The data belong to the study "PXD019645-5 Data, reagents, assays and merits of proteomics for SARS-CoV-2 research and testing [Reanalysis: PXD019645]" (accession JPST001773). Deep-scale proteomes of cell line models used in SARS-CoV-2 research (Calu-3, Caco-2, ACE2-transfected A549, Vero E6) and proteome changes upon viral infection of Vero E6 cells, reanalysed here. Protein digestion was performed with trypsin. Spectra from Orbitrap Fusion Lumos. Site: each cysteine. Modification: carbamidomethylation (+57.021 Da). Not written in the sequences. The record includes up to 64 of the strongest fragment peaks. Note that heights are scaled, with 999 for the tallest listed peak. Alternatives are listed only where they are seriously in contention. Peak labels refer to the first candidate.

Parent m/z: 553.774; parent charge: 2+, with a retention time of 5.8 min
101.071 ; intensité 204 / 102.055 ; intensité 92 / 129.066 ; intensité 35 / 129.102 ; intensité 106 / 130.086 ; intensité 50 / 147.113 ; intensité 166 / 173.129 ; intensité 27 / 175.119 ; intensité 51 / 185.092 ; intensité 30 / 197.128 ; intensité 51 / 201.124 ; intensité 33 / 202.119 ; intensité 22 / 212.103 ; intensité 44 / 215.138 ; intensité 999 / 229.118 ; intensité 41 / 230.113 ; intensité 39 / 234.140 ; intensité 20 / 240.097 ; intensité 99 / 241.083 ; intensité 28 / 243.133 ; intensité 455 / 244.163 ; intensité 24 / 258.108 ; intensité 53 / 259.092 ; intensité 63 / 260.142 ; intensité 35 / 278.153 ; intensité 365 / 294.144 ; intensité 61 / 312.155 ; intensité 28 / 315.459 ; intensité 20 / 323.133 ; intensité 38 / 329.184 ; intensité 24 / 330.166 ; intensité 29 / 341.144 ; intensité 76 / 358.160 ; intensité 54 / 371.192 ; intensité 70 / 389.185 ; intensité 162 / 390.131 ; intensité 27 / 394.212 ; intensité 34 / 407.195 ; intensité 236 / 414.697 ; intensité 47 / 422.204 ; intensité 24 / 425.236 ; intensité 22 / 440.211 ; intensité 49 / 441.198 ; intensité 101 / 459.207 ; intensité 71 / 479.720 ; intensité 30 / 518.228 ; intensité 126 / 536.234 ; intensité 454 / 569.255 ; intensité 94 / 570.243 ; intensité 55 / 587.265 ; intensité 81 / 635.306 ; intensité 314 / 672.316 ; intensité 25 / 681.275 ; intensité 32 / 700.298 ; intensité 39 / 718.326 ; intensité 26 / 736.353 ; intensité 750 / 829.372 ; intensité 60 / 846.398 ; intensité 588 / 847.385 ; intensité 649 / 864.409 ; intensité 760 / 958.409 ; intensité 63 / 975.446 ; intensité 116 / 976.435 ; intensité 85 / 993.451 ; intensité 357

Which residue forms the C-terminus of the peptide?
Residue: lysine (K).

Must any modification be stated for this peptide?
Modifications to report: none.

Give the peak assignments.
  147.11 y1
  278.15 y2
  407.20 y3
  536.23 y4
  635.31 y5
  736.35 y6
  864.41 y7
  993.45 y8
  243.13 b2
  371.19 b3
  129.10 y1-H2O
  130.09 y1-NH3
  260.14 y2-H2O
  389.19 y3-H2O
  518.23 y4-H2O
  846.40 y7-H2O
  847.39 y7-NH3
  975.45 y8-H2O
  976.44 y8-NH3
  215.14 a2
  173.13 internal TV-CO
  201.12 internal TV
  202.12 internal QT-CO
  212.10 internal QT-H2O
  229.12 internal VE
  230.11 internal QT
  240.10 internal EQ-H2O
  241.08 internal EE-H2O
  258.11 internal EQ
  259.09 internal EE
  312.16 internal TVE-H2O
  330.17 internal TVE
  358.16 internal VEE
  390.13 internal EEM
  459.21 internal TVEE
  101.07 immonium Q
  102.06 immonium E

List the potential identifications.
LEQTVEEMK (0.99)